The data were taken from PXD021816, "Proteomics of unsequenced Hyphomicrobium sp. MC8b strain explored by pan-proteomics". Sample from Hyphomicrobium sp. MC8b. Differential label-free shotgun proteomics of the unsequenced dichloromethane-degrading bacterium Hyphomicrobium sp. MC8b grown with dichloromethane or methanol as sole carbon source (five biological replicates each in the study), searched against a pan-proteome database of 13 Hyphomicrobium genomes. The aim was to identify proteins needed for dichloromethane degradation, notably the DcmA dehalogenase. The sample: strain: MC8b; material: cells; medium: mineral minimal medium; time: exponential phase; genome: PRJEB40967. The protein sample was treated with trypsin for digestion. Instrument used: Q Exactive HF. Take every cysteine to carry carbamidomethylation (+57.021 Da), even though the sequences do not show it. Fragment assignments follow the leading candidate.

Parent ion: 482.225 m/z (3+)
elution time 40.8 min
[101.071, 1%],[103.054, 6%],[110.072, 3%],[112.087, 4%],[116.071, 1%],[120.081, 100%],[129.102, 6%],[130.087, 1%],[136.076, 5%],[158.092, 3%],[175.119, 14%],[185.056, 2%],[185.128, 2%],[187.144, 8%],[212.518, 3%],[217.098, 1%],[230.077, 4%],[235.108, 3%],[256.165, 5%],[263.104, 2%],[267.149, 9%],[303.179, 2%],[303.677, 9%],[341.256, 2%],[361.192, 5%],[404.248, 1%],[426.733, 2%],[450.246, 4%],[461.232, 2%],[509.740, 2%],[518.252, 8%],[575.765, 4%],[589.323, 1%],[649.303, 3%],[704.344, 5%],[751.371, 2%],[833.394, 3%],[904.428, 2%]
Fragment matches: y1 (175.119), y2 (303.179), y3 (450.246), y4++ (303.677), y5++ (361.192), y7++ (461.232), y8++ (518.252), y9++ (575.765), y10++ (649.303), y1-NH3 (158.092), y4-NH3 (589.323), y5-NH3 (704.344), y6-NH3 (833.394), y7-NH3 (904.428), y8-NH3++ (509.740), a2 (267.149), int. DN (230.077), int. FD-CO (235.108), int. FD (263.104), immonium Q (101.071), immonium R-NH3 (112.087), immonium F (120.081)
Call: FFDNAEDRFQR
Confidence: 0.99
Modifications: none; Chemical formula: C64H89N19O20; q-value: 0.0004; Measured neutral mass: 1443.653 Da; Order not fixed by the main ion series: A5-E6